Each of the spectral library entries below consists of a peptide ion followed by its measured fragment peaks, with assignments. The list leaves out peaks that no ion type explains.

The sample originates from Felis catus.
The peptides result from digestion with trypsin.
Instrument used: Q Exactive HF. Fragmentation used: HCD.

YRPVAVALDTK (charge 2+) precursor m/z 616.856
[
86.0971; 40 "immonium L/I"
101.1080; 9 "immonium K"
129.1025; 68 "y1-H2O"
130.0865; 37 "y1-NH3"
136.0758; 16 "immonium Y"
147.1128; 65 "y1"
169.1344; 4 "internal PV-CO"
171.1133; 5 "internal VA"
185.1291; 4 "internal AL"
197.1292; 4 "internal PV"
230.1500; 25 "y2-H2O"
248.1606; 100 "y2"
268.1654; 11 "internal PVA"
303.1459; 43 "b2-NH3"
320.1716; 23 "b2"
345.1765; 5 "y3-H2O"
363.1872; 16 "y3"
367.2337; 4 "internal PVAV"
587.3295; 14 "b5"
607.8503; 5 "precursor-H2O++"
658.4014; 9 "a6"
686.4015; 23 "b6"
729.4408; 5 "a7"
757.4363; 33 "b7"
870.5212; 13 "b8"
985.5488; 87 "b9"
1068.5854; 4 "b10-H2O"
]
Estimated probability: 99%

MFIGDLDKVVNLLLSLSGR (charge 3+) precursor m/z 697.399
[
158.0936; 7 "y1-NH3"
173.1289; 4 "internal LS-CO"
175.1191; 14 "y1"
201.1237; 10 "internal LS"
214.1189; 4 "internal VN"
229.1191; 6 "internal DL"
232.1405; 5 "y2"
233.1655; 7 "internal FI-CO"
244.1298; 10 "internal DK"
251.1216; 100 "a2"
261.1590; 6 "internal FI"
279.1167; 46 "b2"
286.1406; 14 "internal IGD"
302.1459; 6 "y3-NH3"
319.1733; 13 "y3"
327.2034; 4 "internal VNL"
392.2010; 4 "b3"
401.1670; 5 "internal GDLD"
432.2573; 11 "y4"
519.2896; 45 "y5"
632.3739; 50 "y6"
745.4585; 27 "y7"
849.9863; 4 "y16++"
858.5388; 6 "y8"
972.5856; 17 "y9"
1071.6548; 27 "y10"
1170.7227; 15 "y11"
]
Estimated probability: 99%